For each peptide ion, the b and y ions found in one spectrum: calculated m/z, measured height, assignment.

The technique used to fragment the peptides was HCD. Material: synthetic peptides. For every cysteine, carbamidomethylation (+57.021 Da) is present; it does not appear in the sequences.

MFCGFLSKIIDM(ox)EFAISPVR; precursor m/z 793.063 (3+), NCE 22
m=175.119 h=6 y1
m=279.116 h=39 b2
m=371.240 h=23 y3
m=395.235 h=3 y7^2
m=439.147 h=33 b3
m=458.272 h=77 y4
m=486.228 h=3 b8^2
m=496.168 h=8 b4
m=533.273 h=7 y9^2
m=542.770 h=8 b9^2
m=571.356 h=58 y5
m=590.787 h=17 y10^2
m=599.312 h=6 b10^2
m=642.393 h=58 y6
m=643.237 h=14 b5
m=647.329 h=8 y11^2
m=656.825 h=12 b11^2
m=703.871 h=4 y12^2
m=730.343 h=12 b12^2
m=756.321 h=14 b6
m=767.919 h=12 y13^2
m=789.462 h=37 y7
m=794.864 h=58 b13^2
m=811.435 h=37 y14^2
m=843.353 h=5 b7
m=867.977 h=47 y15^2
m=903.917 h=48 b15^2
m=918.504 h=13 y8
m=941.511 h=18 y16^2
m=960.459 h=28 b16^2
m=970.021 h=71 y17^2
m=971.448 h=7 b8
m=1003.975 h=13 b17^2
m=1050.037 h=100 y18^2
m=1065.540 h=13 y9
m=1084.532 h=12 b9
m=1123.571 h=14 y19^2
m=1180.567 h=16 y10
m=1197.616 h=14 b10
m=1293.651 h=3 y11
m=1312.643 h=5 b11

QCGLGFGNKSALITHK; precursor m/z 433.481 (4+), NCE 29
m=147.113 h=62 y1
m=249.655 h=9 y4^2
m=284.172 h=32 y2
m=289.096 h=15 b2
m=346.118 h=9 b3
m=356.877 h=6 y10^3
m=385.219 h=90 y3
m=405.900 h=6 y11^3
m=424.907 h=14 y12^3
m=481.609 h=6 y14^3
m=498.303 h=69 y4
m=506.301 h=8 y9^2
m=516.224 h=37 b5
m=528.937 h=7 b15^3
m=534.812 h=87 y10^2
m=560.764 h=7 b11^2
m=608.346 h=17 y11^2
m=611.388 h=19 y5
m=636.857 h=100 y12^2
m=693.399 h=8 y13^2
m=769.457 h=39 y7
m=834.356 h=5 b8
m=897.552 h=6 y8

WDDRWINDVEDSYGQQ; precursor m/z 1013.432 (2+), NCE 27
m=147.076 h=100 y1
m=275.135 h=33 y2
m=302.114 h=2 b2
m=332.156 h=60 y3
m=495.220 h=35 y4
m=573.242 h=18 b4
m=582.252 h=20 y5
m=600.775 h=4 b9^2
m=665.297 h=7 b10^2
m=697.279 h=16 y6
m=722.810 h=10 b11^2
m=759.321 h=14 b5
m=766.326 h=20 b12^2
m=826.321 h=22 y7
m=847.858 h=5 b13^2
m=872.405 h=69 b6
m=876.368 h=8 b14^2
m=925.390 h=6 y8
m=940.398 h=15 b15^2
m=986.448 h=30 b7
m=1101.475 h=52 b8
m=1154.460 h=11 y10
m=1200.543 h=69 b9
m=1329.586 h=59 b10
m=1444.613 h=58 b11
m=1531.645 h=47 b12
m=1694.708 h=68 b13
m=1724.751 h=2 y14
m=1751.730 h=32 b14
m=1879.788 h=21 b15

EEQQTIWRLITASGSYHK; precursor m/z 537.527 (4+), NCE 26
m=147.113 h=15 y1
m=259.092 h=11 b2
m=267.637 h=3 y4^2
m=284.172 h=4 y2
m=296.148 h=4 y5^2
m=339.664 h=35 y6^2
m=375.182 h=12 y7^2
m=411.563 h=16 y11^3
m=425.706 h=32 y8^2
m=447.235 h=3 y3
m=473.589 h=80 y12^3
m=482.248 h=4 y9^2
m=511.284 h=68 y13^3
m=534.267 h=11 y4
m=536.265 h=3 b8^2
m=538.790 h=3 y10^2
m=544.967 h=100 y14^3
m=587.653 h=43 y15^3
m=591.289 h=40 y5
m=592.807 h=3 b9^2
m=616.257 h=3 b5
m=616.841 h=10 y11^2
m=630.339 h=27 y16^3
m=673.353 h=8 y17^3
m=678.321 h=57 y6
m=699.872 h=30 b11^2
m=709.881 h=70 y12^2
m=749.358 h=33 y7
m=766.423 h=18 y13^2
m=816.946 h=12 y14^2
m=850.405 h=45 y8

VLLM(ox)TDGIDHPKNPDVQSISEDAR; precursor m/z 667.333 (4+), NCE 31
m=175.119 h=10 y1
m=181.095 h=8 y3^2
m=213.160 h=63 b2
m=246.156 h=58 y2
m=289.132 h=3 y5^2
m=326.244 h=11 b3
m=361.183 h=9 y3
m=473.279 h=6 b4
m=490.226 h=14 y4
m=577.258 h=100 y5
m=587.966 h=4 b16^3
m=608.794 h=8 y11^2
m=689.354 h=5 b6
m=690.342 h=37 y6
m=732.017 h=7 y20^3
m=777.374 h=88 y7
m=778.389 h=42 y14^2
m=781.029 h=15 y21^3
m=818.724 h=26 y22^3
m=831.404 h=6 b23^3
m=831.911 h=9 b15^2
m=846.919 h=5 y15^2
m=856.418 h=6 y23^3
m=881.446 h=10 b16^2
m=904.432 h=6 y16^2
m=905.432 h=28 y8
m=989.485 h=10 y18^2
m=1004.501 h=9 y9
m=1097.522 h=8 y20^2

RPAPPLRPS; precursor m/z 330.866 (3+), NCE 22
m=127.584 h=1 b2^2
m=203.103 h=1 y2
m=211.629 h=5 b4^2
m=254.161 h=16 b2
m=260.156 h=1 b5^2
m=285.174 h=4 y5^2
m=325.198 h=100 b3
m=333.700 h=15 y6^2
m=359.204 h=5 y3
m=369.219 h=1 y7^2
m=394.748 h=1 b7^2
m=422.251 h=5 b4
m=472.288 h=18 y4
m=569.341 h=90 y5
m=666.393 h=2 y6

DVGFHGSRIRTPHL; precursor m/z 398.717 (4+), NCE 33
m=132.102 h=39 y1
m=215.103 h=17 b2
m=269.161 h=27 y2
m=272.124 h=2 b3
m=286.140 h=12 b8^3
m=312.185 h=1 y5^2
m=327.198 h=3 y8^3
m=346.205 h=5 y9^3
m=366.214 h=7 y3
m=391.892 h=99 y10^3
m=440.914 h=19 y11^3
m=459.921 h=82 y12^3
m=490.293 h=4 y8^2
m=492.944 h=3 y13^3
m=518.804 h=88 y9^2
m=587.334 h=100 y10^2
m=623.362 h=2 y5
m=660.868 h=5 y11^2
m=689.379 h=8 y12^2
m=736.446 h=2 y6

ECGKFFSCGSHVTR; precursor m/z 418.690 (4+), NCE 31
m=175.119 h=25 y1
m=256.651 h=23 y4^2
m=272.798 h=3 y7^3
m=276.167 h=34 y2
m=290.081 h=4 b2
m=300.167 h=10 y5^2
m=301.808 h=2 y8^3
m=328.677 h=31 y6^2
m=375.235 h=49 y3
m=408.693 h=75 y7^2
m=442.552 h=6 y11^3
m=452.209 h=100 y8^2
m=461.559 h=16 y12^3
m=512.294 h=36 y4
m=514.903 h=12 y13^3
m=525.743 h=39 y9^2
m=599.277 h=27 y10^2
m=656.347 h=85 y6
m=663.325 h=2 y11^2
m=816.378 h=19 y7
m=903.410 h=32 y8
m=1050.479 h=3 y9

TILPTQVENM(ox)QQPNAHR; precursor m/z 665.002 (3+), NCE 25
m=175.119 h=3 y1
m=215.139 h=55 b2
m=297.659 h=3 y5^2
m=312.178 h=2 y2
m=328.223 h=12 b3
m=383.215 h=1 y3
m=425.276 h=1 b4
m=497.258 h=1 y4
m=499.235 h=1 y8^2
m=556.257 h=26 y9^2
m=594.311 h=25 y5
m=620.778 h=3 y10^2
m=670.312 h=3 y11^2
m=722.369 h=2 y6
m=734.341 h=4 y12^2
m=753.451 h=1 b7
m=784.865 h=6 y13^2
m=833.392 h=100 y14^2
m=850.428 h=2 y7
m=889.934 h=42 y15^2
m=997.463 h=1 y8
m=1111.506 h=2 y9
m=1240.549 h=1 y10
m=1339.617 h=1 y11
m=1467.676 h=1 y12
m=1568.723 h=1 y13

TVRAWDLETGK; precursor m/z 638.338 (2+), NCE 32
m=147.113 h=51 y1
m=201.123 h=10 b2
m=204.134 h=73 y2
m=305.182 h=81 y3
m=357.224 h=10 b3
m=365.188 h=5 b6^2
m=421.730 h=2 b7^2
m=428.262 h=4 b4
m=434.225 h=13 y4
m=486.251 h=2 b8^2
m=536.775 h=3 b9^2
m=538.280 h=5 y9^2
m=547.309 h=30 y5
m=587.814 h=3 y10^2
m=614.341 h=10 b5
m=662.336 h=4 y6
m=729.368 h=100 b6
m=842.452 h=34 b7
m=848.415 h=6 y7
m=919.452 h=8 y8
m=971.495 h=77 b8
m=1072.542 h=23 b9
m=1075.553 h=4 y9
m=1129.564 h=20 b10

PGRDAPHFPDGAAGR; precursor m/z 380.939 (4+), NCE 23
m=152.092 h=11 y3^2
m=155.081 h=1 b2
m=175.119 h=6 y1
m=187.611 h=4 y4^2
m=213.608 h=3 b4^2
m=216.122 h=1 y5^2
m=232.140 h=40 y2
m=244.458 h=2 b7^3
m=249.127 h=1 b5^2
m=293.480 h=3 b8^3
m=297.653 h=2 b6^2
m=303.178 h=97 y3
m=322.162 h=23 y7^2
m=325.831 h=1 b9^3
m=364.174 h=21 b10^3
m=366.183 h=53 b7^2
m=374.215 h=10 y4
m=383.181 h=16 b11^3
m=395.696 h=3 y8^2
m=426.210 h=6 b4
m=431.236 h=20 y5
m=439.717 h=43 b8^2
m=464.225 h=1 y9^2
m=475.232 h=4 y14^3
m=488.243 h=2 b9^2
m=497.247 h=4 b5
m=512.752 h=1 y10^2
m=545.757 h=15 b10^2
m=546.263 h=18 y6
m=548.270 h=2 y11^2
m=574.268 h=100 b11^2
m=594.299 h=2 b6
m=609.786 h=25 b12^2
m=643.316 h=9 y7
m=731.358 h=7 b7
m=790.384 h=1 y8
m=878.427 h=8 b8

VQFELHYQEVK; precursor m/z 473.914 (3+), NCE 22
m=147.113 h=2 y1
m=228.134 h=20 b2
m=246.181 h=8 y2
m=375.203 h=1 b3
m=377.698 h=1 b6^2
m=402.206 h=2 y6^2
m=458.748 h=8 y7^2
m=503.282 h=1 y4
m=504.245 h=1 b4
m=523.259 h=4 b8^2
m=523.269 h=4 y8^2
m=587.780 h=3 b9^2
m=596.803 h=100 y9^2
m=637.314 h=1 b10^2
m=660.833 h=24 y10^2
m=666.346 h=4 y5
m=803.405 h=3 y6
m=916.489 h=2 y7
m=1045.510 h=1 b8
m=1045.531 h=1 y8
m=1174.553 h=1 b9